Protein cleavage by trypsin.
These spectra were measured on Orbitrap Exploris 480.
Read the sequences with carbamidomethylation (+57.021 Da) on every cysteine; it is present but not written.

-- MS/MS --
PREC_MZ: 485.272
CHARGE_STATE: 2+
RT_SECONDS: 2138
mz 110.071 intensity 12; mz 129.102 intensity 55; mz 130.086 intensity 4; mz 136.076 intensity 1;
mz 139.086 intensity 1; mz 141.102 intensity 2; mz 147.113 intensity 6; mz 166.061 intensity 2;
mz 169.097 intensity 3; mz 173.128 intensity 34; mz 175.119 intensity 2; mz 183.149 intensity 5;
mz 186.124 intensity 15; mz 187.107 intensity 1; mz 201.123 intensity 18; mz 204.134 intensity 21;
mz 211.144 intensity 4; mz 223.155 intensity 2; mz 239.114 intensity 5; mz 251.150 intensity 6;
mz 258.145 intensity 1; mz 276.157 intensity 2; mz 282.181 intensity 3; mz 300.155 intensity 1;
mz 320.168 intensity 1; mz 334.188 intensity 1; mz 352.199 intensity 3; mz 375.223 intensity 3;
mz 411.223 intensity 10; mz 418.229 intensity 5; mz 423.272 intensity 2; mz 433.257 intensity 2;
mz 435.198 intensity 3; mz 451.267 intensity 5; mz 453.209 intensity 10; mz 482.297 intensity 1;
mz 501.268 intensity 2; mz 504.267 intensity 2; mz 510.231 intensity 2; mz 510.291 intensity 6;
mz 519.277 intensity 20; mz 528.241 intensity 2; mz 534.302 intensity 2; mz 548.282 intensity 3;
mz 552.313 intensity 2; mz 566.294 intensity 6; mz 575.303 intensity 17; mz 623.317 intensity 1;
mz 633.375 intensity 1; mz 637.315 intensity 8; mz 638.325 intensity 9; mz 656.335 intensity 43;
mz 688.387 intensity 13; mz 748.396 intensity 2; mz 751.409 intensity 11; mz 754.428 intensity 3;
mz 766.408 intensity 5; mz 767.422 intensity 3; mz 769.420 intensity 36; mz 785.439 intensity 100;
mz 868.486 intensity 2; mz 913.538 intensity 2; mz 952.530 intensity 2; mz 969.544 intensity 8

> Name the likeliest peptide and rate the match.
{"TVIHTVDGK": 0.99}

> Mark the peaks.
y1: 147.113
y2: 204.134
y4: 418.229
y5: 519.277
y6: 656.335
y7: 769.420
y8: 868.486
b2: 201.123
b4: 451.267
b5: 552.313
b7: 766.408
y1-H2O: 129.102
y1-NH3: 130.086
y2-H2O: 186.124
y2-NH3: 187.107
y5-H2O: 501.268
y6-H2O: 638.325
y7-H2O: 751.409
b4-H2O: 433.257
b5-H2O: 534.302
b6-H2O: 633.375
b7-H2O: 748.396
a2: 173.128
a4: 423.272
IH-CO internal: 223.155
HT internal: 239.114
IH internal: 251.150
IHT-H2O internal: 334.188
IHT internal: 352.199
HTVD internal: 453.209
immonium H: 110.071

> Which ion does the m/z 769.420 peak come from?
The ion observed at m/z 769.420 is y7. It represents the last 7 residues (IHTVDGK), charge 1+.

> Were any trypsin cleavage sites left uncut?
Missed cleavages: none.

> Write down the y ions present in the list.
y1, y2, y4, y5, y6, y7 and y8.